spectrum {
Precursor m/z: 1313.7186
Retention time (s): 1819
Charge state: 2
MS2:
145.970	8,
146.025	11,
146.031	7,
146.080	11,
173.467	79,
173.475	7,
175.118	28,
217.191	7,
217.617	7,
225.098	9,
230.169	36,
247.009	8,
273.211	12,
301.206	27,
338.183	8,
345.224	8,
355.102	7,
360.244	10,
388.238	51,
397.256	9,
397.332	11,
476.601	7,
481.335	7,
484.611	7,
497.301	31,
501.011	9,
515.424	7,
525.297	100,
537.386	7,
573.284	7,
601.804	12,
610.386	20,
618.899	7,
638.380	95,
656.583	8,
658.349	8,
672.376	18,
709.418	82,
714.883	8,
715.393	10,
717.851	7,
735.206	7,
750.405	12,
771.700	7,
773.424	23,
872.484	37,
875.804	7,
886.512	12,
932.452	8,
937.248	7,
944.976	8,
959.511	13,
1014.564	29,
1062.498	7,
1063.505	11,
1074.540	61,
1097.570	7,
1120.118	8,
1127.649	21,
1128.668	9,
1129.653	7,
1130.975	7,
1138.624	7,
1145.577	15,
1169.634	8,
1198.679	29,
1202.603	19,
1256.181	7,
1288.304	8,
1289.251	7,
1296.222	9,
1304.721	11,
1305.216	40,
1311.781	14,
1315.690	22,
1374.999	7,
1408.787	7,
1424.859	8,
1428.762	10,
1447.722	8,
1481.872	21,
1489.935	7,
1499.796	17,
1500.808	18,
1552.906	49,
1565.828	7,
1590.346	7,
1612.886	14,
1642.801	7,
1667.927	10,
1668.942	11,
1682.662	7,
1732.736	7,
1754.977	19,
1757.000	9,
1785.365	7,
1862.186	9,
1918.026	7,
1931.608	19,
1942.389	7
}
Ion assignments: 175.118 -> y1, 225.098 -> int. SH, 230.169 -> cleaved tag, 273.211 -> a1, 301.206 -> b1, 338.183 -> int. SHL, 345.224 -> y3, 360.244 -> a2, 388.238 -> b2, 497.301 -> a3, 525.297 -> b3, 610.386 -> a4, 638.380 -> b4, 672.376 -> y7, 709.418 -> b5, 714.883 -> b12(2+), 750.405 -> b13(2+), 773.424 -> y8, 872.484 -> b6, 886.512 -> y9, 959.511 -> b7, 1014.564 -> y10, 1074.540 -> b8, 1120.118 -> y22(2+), 1127.649 -> y11, 1145.577 -> b9, 1198.679 -> y12, 1202.603 -> b10, 1304.721 -> p-18(2+), 1305.216 -> p-17(2+), 1311.781 -> y13, 1315.690 -> b11, 1424.859 -> y14, 1428.762 -> b12, 1481.872 -> y15, 1499.796 -> b13, 1500.808 -> b13 isotope, 1552.906 -> y16, 1612.886 -> b14, 1667.927 -> y17, 1668.942 -> y17 isotope, 1754.977 -> y18, 1918.026 -> y19
Peptide matches:
1. (+229.16)-ASHLAYSDAGLLAIQITGQAAAVR - 90%
Modified residues: a TMT 6/10/11-plex tag on the N-terminus
Calculated mass: 2625.4441 Da
Intensity explained: 68%
Bonds covered: 19 of 23
Source protein: Cytochrome b-c1 complex subunit 2, mitochondrial (CTHT_0007240, G0RYM7)
Measured neutral mass: 2625.423 Da

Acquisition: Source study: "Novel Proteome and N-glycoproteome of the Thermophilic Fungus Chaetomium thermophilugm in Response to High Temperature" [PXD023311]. Taxonomy: Thermochaetoides thermophila. Sample conditions: strain: CGMCC 3.17990; material: mycelium; medium: CCM medium; time: 3 days growth; temperature: 30, 50 and 55 °C mixed in one TMT set; fraction: 5. Proteolytic enzyme: trypsin. Instrument and fragmentation method: Q Exactive Plus, HCD.